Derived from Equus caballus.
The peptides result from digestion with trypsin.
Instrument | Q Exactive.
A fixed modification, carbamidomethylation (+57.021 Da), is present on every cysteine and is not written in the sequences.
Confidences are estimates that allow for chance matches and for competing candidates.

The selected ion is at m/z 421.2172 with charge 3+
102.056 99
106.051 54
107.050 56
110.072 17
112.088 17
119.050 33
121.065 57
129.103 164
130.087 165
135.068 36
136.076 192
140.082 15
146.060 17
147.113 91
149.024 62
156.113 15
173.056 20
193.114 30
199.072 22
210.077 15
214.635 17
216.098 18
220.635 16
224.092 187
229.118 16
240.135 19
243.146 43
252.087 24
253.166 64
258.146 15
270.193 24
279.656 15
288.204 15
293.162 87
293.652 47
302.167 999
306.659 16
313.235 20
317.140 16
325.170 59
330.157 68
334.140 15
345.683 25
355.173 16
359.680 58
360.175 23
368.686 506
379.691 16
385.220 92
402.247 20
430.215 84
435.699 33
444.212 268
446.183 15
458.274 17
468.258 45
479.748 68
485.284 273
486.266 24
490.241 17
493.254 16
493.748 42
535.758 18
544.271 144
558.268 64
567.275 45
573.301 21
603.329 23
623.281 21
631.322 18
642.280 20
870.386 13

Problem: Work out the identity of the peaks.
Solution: y1 147.11, b2 317.14, b3 446.18, b5++ 330.16, b6++ 379.69, b7++ 444.21, b8++ 493.75, b9++ 558.27, y1-H2O 129.10, y1-NH3 130.09, y2-H2O 258.15, y9-H2O++ 544.27, b5-NH3 642.28, b7-NH3 870.39, b7-NH3++ 435.70, precursor++ 631.32, int. VE 229.12, int. RVE 385.22, imm. E 102.06, imm. R-NH3 112.09

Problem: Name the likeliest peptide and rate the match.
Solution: RCEGRVEVEK
ID confidence: secure, 99%

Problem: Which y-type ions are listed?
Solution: y1.

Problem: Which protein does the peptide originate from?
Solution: CD5 molecule like (CD5L, A0A9L0TP99), residues 74 to 83.

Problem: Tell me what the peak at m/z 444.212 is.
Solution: m/z 444.212, ion b7++, the first 7 residues (RCEGRVE), charge 2+.